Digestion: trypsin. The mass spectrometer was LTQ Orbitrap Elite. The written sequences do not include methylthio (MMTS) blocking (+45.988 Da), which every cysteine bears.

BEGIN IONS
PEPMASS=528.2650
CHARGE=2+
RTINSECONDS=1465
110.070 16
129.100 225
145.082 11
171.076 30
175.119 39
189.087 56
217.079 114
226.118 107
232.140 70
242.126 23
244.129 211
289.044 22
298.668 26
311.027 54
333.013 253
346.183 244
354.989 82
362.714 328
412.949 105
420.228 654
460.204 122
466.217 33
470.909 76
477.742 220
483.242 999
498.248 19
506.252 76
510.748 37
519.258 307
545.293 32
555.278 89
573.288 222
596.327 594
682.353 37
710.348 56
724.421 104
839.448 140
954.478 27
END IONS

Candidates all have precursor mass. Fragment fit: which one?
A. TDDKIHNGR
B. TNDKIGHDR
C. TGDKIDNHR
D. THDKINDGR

Result: A, TDDKIHNGR. Matched ions (b and y): 17 for A, 3 for B, 3 for C and 4 for D.

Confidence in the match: almost certain
Peak identities: y1 (175.119); y2 (232.140); y3 (346.183); y4 (483.242); y4++ (242.126); y5 (596.327); y5++ (298.668); y6 (724.421); y6++ (362.714); y7 (839.448); y7++ (420.228); y8 (954.478); y8++ (477.742); b2 (217.079); b4 (460.204); b5 (573.288); b6 (710.348); y4-NH3 (466.217); b5-H2O (555.278); a2 (189.087); a5 (545.293); a6 (682.353); prec-H2O++ (519.258); internal-DK (244.129); imm(H) (110.070)